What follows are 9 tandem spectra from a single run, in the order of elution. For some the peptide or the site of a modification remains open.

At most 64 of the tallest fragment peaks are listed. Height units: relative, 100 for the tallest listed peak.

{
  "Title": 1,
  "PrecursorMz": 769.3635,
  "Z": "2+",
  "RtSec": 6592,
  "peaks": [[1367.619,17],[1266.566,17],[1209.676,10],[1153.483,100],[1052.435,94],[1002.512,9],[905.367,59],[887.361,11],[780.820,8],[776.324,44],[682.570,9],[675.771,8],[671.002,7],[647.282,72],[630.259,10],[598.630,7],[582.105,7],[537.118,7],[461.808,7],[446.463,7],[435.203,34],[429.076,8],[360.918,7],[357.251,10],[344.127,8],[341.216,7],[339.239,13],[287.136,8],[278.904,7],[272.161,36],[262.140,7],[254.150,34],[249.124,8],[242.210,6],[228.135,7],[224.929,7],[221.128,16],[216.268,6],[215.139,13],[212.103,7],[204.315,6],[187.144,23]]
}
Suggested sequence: VATLTFEEPDMER
How sure: 99%
Fragment assignments: {"187.144": "internal TL-CO", "215.139": "internal TL", "221.128": "internal TF-CO", "249.124": "internal TF", "254.150": "b3-H2O", "272.161": "b3", "287.136": "y2-NH3", "344.127": "internal PDM", "435.203": "y3", "630.259": "y5-NH3", "647.282": "y5", "776.324": "y6", "887.361": "y7-H2O", "905.367": "y7", "1052.435": "y8", "1153.483": "y9", "1266.566": "y10", "1367.619": "y11"}

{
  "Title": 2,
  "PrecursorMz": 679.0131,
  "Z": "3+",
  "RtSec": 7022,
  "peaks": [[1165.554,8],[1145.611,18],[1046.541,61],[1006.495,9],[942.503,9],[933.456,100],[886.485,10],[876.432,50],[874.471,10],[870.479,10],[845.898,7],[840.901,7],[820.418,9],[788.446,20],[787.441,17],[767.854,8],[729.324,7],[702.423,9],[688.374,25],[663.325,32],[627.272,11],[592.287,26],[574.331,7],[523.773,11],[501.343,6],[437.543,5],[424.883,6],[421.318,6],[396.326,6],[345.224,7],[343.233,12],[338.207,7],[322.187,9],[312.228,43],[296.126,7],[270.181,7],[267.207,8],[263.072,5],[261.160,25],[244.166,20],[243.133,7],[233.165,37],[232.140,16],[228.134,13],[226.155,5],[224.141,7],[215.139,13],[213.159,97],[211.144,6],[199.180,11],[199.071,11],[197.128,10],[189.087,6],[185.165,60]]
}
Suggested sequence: FLTPGTGQADLM(ox)VNQTIGR
How sure: 90%
Fragment assignments: {"232.140": "y2", "233.165": "a2", "261.160": "b2", "345.224": "y3", "574.331": "y5", "688.374": "y6", "787.441": "y7", "870.479": "y8-CH4SO"}

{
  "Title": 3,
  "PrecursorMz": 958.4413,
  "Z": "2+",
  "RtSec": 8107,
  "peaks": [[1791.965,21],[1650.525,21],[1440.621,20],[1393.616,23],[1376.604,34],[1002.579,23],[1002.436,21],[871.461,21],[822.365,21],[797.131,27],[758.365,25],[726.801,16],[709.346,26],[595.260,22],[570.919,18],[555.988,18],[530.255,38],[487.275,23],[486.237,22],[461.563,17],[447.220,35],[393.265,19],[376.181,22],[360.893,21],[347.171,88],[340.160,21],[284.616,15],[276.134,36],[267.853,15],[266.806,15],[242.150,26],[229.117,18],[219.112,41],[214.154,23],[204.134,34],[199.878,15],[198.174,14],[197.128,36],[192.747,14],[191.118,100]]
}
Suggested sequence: AFQIQDDYLDIM(ox)AGDGK
How sure: 90%
Fragment assignments: {"191.118": "a2", "204.134": "y2", "219.112": "b2", "347.171": "b3", "376.181": "y4", "447.220": "y5", "530.255": "y6-CH4SO", "758.365": "y8-CH4SO", "822.365": "y8"}

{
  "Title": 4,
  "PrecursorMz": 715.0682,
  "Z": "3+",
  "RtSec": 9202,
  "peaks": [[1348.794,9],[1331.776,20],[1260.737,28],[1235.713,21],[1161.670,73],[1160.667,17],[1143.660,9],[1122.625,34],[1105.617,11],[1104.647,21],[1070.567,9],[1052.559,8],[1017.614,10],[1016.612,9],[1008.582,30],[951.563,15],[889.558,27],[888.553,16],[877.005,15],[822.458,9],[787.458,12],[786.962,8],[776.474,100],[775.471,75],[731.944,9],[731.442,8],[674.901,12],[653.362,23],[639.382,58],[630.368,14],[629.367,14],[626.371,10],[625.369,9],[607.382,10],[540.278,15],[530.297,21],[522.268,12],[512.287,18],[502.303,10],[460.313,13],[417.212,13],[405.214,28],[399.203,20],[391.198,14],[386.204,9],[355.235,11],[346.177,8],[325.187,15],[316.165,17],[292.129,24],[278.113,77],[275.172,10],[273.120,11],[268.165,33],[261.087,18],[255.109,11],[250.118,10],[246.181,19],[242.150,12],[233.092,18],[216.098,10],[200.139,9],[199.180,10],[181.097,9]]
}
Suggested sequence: YNIYQLLINGPSKPGPIGAK
How sure: 99%
Fragment assignments: {"200.139": "y2-H2O", "242.150": "internal IGA", "250.118": "a2", "261.087": "b2-NH3", "268.165": "internal GPI", "275.172": "y3", "278.113": "b2", "325.187": "internal GPIG", "355.235": "internal QLL", "391.198": "b3", "405.214": "internal IYQ", "639.382": "y7", "674.901": "y14²⁺", "731.442": "y15²⁺", "731.944": "y15²⁺ M+1", "786.962": "y16-NH3²⁺", "787.458": "y16-NH3²⁺ M+1", "877.005": "y17²⁺", "951.563": "y10", "1008.582": "y11", "1122.625": "y12", "1235.713": "y13", "1331.776": "y14-NH3", "1348.794": "y14"}

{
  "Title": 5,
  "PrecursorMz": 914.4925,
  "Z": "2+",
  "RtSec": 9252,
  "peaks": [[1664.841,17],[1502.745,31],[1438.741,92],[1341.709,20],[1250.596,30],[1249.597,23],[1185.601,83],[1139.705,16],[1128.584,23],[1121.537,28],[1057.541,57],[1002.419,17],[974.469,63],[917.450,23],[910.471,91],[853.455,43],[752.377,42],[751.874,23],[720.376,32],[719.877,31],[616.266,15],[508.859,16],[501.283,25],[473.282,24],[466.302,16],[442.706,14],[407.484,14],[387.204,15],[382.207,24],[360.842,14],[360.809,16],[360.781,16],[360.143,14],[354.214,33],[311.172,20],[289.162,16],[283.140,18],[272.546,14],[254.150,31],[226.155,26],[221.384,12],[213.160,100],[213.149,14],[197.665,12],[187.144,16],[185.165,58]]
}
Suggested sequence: VLIPGVGAFGPAM(ox)EALNR
How sure: 90%
Fragment assignments: {"185.165": "a2", "213.160": "b2", "254.150": "internal PGV", "289.162": "y2", "311.172": "internal PGVG", "382.207": "internal PGVGA", "473.282": "y4", "719.877": "y15-CH4SO²⁺", "720.376": "y15-CH4SO²⁺ M+1", "751.874": "y15²⁺", "752.377": "y15²⁺ M+1", "853.455": "y8-CH4SO", "910.471": "y9-CH4SO", "917.450": "y8", "974.469": "y9", "1057.541": "y10-CH4SO", "1121.537": "y10", "1128.584": "y11-CH4SO", "1185.601": "y12-CH4SO", "1249.597": "y12", "1250.596": "y12 M+1", "1438.741": "y15-CH4SO", "1502.745": "y15"}

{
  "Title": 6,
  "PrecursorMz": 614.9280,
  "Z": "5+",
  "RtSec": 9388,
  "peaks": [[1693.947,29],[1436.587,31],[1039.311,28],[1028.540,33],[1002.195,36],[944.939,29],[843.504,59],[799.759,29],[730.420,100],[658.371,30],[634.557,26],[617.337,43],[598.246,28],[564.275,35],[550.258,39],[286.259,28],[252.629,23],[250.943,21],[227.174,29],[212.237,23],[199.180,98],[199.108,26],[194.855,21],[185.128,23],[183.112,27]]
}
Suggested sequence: LIEEHPVPTPSAM(ox)VAHFQNILLENAKR
How sure: 60%
Not ruled out: anything else (prob. 40%)
Fragment assignments: {"199.180": "a2", "227.174": "b2", "617.337": "y5", "730.420": "y6", "843.504": "y7"}

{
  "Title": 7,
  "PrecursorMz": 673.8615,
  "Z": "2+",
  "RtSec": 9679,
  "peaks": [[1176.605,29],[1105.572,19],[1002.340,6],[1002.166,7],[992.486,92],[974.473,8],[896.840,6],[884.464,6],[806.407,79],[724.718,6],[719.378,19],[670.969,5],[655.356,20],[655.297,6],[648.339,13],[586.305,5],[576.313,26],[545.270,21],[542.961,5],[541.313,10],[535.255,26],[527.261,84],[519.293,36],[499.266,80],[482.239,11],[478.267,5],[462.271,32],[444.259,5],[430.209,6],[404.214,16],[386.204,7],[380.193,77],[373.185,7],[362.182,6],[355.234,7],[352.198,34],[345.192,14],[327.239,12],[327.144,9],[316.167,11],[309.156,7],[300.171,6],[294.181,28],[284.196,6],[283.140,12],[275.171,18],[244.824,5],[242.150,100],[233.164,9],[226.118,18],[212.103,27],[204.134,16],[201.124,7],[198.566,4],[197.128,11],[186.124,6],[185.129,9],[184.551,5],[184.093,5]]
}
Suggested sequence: AVALWSALMEAGK
How sure: 99%
Fragment assignments: {"186.124": "y2-H2O", "204.134": "y2", "242.150": "b3", "275.171": "y3", "284.196": "internal VAL", "316.167": "internal ALM", "327.239": "a4", "355.234": "b4", "386.204": "y4-H2O", "404.214": "y4", "535.255": "y5", "541.313": "b5", "648.339": "y6", "719.378": "y7", "806.407": "y8", "974.473": "y9-H2O", "992.486": "y9", "1105.572": "y10", "1176.605": "y11"}

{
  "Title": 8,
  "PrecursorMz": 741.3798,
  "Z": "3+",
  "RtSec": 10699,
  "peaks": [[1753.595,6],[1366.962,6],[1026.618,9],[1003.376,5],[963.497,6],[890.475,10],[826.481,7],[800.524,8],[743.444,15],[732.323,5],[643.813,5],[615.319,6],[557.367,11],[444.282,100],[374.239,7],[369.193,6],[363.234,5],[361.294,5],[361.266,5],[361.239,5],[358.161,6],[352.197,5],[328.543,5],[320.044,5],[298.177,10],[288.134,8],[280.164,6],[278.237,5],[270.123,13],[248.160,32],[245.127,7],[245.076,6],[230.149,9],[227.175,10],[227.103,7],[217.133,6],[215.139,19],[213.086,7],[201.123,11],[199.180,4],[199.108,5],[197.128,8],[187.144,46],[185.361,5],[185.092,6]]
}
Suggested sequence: TLWTVLDEM(ox)NLM(ox)WIPVTK
How sure: 90%
Fragment assignments: {"187.144": "a2", "197.128": "b2-H2O", "201.123": "internal TV", "215.139": "b2", "230.149": "y2-H2O", "245.076": "internal DE", "248.160": "y2", "270.123": "internal WT-H2O", "280.164": "internal PVT-H2O", "288.134": "internal WT", "298.177": "internal PVT", "358.161": "internal LDE", "444.282": "y4", "557.367": "y5", "743.444": "y6", "826.481": "y7-CH4SO", "890.475": "y7"}

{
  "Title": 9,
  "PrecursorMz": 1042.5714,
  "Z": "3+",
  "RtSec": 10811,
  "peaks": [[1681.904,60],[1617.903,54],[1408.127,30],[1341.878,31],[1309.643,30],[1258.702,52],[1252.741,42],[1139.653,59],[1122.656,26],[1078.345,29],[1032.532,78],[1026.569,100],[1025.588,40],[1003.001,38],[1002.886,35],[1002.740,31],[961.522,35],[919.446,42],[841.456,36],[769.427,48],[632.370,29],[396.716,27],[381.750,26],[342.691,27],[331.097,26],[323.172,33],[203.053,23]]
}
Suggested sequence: VSPPQPEELQLLLPGQM(ox)LISAVHLGTVSR
How sure: 60%
Not ruled out: anything else (prob. 40%)
Fragment assignments: {"323.172": "internal PPQ", "632.370": "y6", "769.427": "y7", "841.456": "y16²⁺", "1026.569": "y10", "1122.656": "y21-H2O²⁺", "1139.653": "y11", "1252.741": "y12", "1617.903": "y16-CH4SO", "1681.904": "y16"}

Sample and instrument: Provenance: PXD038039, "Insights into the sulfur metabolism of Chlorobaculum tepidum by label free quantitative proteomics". The material is from Chlorobaculum tepidum TLS. Conditions of this sample: material: whole cell lysate; time: 40 hours post incubation. Digest: trypsin. The data were collected using HCD fragmentation.